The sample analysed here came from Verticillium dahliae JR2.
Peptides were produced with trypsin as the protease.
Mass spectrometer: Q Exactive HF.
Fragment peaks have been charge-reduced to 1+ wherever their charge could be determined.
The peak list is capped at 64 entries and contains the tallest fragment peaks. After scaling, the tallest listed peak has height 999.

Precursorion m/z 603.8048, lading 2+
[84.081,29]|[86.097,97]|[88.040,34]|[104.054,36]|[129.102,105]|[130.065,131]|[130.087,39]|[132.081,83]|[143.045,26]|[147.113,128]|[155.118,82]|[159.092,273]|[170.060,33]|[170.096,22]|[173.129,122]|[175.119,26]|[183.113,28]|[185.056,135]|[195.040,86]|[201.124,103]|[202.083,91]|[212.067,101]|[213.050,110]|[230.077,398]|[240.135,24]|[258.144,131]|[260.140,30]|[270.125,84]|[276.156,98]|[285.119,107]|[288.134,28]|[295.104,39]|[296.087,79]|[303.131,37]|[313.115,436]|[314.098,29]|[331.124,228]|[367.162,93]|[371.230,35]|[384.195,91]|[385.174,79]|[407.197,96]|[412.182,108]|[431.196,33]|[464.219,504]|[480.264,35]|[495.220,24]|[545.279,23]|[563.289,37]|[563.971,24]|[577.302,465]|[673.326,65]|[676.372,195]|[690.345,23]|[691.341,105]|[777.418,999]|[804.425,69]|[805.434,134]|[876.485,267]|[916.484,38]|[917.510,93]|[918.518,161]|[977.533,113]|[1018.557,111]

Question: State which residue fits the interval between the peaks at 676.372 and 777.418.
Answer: Taking the difference yields 101.046, in agreement with threonine (T), residue mass 101.048.

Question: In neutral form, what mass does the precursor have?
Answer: Using (m/z − 1.00728) × 2, the mass is 1205.595 Da.

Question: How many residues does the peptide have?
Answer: The peptide is 11 residues long.

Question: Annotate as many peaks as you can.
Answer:
147.113: y1 +K
276.156: y2 +E
407.197: y3 +M
464.219: y4 +G
577.302: y5 +I
676.372: y6 +V
777.418: y7 +T
876.485: y8 +V
977.533: y9 +T
230.077: b2 +DN
331.124: b3 +T
129.102: y1-H2O
130.087: y1-NH3
258.144: y2-H2O
480.264: y9-H2O++
212.067: b2-H2O
213.050: b2-NH3
313.115: b3-H2O
314.098: b3-NH3
412.182: b4-H2O
88.040: a1
202.083: a2
303.131: a3
173.129: int TV-CO
183.113: int TV-H2O
201.124: int TV
371.230: int TVIG
431.196: int IGME
84.081: imm. K-NH3
86.097: imm. L/I
104.054: imm. M

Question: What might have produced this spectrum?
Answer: DNTVTVIGMEK, probability 99%

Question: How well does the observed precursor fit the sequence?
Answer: Theoretical m/z 603.8054; mass error -0.9 ppm.

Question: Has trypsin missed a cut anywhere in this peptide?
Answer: No missed sites.

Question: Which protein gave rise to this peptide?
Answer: Rieske domain-containing protein (VDGE_06722, A0A444RVY4), residues 332 to 342; it is shared, with other genes numbering 1.

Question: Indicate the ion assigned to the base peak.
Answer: The peak at m/z 777.418 is y7: the last 7 residues (TVIGMEK), charge 1+.